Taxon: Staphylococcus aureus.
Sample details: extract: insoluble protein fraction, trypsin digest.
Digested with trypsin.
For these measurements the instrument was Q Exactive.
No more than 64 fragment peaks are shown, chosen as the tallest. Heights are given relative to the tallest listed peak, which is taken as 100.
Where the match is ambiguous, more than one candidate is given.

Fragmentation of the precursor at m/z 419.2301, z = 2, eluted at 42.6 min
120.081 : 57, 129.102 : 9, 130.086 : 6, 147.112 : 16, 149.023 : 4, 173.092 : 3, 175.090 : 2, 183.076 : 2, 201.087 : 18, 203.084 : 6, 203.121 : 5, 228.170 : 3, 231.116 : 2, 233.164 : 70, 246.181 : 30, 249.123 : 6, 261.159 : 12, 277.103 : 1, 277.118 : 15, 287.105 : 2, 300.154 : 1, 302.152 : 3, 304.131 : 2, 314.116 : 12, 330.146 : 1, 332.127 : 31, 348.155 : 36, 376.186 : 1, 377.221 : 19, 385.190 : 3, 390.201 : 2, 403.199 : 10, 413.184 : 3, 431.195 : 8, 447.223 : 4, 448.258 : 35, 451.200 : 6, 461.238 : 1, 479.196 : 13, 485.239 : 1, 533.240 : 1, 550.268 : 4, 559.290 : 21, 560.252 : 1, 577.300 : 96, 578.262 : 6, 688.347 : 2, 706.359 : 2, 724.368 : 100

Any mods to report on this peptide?
No reportable modification.

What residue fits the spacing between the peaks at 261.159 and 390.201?
A difference of 129.042 is observed; it matches glutamate (E), residue mass 129.043.

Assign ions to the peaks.
imm. F = 120.08; y1-H2O = 129.10; y1-NH3 = 130.09; y1 = 147.11; EA-CO internal = 173.09; AM-CO internal = 175.09; EA-H2O internal = 183.08; EA internal = 201.09; AM internal = 203.08; MV-CO internal = 203.12; y2-H2O = 228.17; MV internal = 231.12; a2 = 233.16; y2 = 246.18; FE-CO internal = 249.12; b2 = 261.16; FE internal = 277.12; AMV internal = 302.15; EAM-H2O internal = 314.12; FEA-H2O internal = 330.15; EAM internal = 332.13; FEA internal = 348.16; y3 = 377.22; b3 = 390.20; EAMV internal = 431.20; y4 = 448.26; b4 = 461.24; FEAM internal = 479.20; y5-H2O = 559.29; y5 = 577.30; y6-H2O = 706.36; y6 = 724.37

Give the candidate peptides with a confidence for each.
LFEAMVK [99%]

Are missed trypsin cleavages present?
The peptide contains none.